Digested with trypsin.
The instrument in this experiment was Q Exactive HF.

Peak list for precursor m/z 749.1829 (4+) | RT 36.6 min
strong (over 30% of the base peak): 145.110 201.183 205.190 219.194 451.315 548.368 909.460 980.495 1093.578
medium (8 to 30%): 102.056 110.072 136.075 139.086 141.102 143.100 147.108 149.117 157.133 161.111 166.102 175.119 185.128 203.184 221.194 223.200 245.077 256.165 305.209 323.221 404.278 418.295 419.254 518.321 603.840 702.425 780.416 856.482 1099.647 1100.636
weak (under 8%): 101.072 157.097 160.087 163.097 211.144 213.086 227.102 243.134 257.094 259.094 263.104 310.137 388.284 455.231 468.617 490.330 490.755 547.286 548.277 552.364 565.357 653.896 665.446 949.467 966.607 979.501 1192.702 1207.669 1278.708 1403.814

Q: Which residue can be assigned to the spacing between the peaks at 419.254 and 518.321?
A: The residue matching the gap of 99.067 is valine (V), residue mass 99.068.

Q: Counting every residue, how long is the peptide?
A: 19 residues.

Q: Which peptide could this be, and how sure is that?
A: (+304.21)-NVFDEAILAALEPPDNK(+304.21)PK(+304.21) (confidence 99%)

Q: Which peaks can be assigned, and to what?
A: 102.056 -> immonium E | 256.165 -> internal-LAA | 305.209 -> cleaved tag | 310.137 -> internal-PPD | 419.254 -> b1 | 451.315 -> y1 | 468.617 -> y7+++ | 490.330 -> a2 | 518.321 -> b2 | 548.368 -> y2 | 653.896 -> y6++ | 702.425 -> y7++ | 780.416 -> b4 | 856.482 -> internal-PPDNK(+304.21) | 909.460 -> b5 | 980.495 -> b6 | 1093.578 -> b7 | 1192.702 -> y5-NH3

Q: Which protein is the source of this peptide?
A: Cell division control protein 42 homolog (A0A3Q1FKK9), residues 167 to 185.

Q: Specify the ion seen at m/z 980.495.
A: mz=980.495; ion=b6; description=the first 6 residues (NVFDEA), charge 1+

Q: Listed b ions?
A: b1, b2, b4, b5, b6 and b7.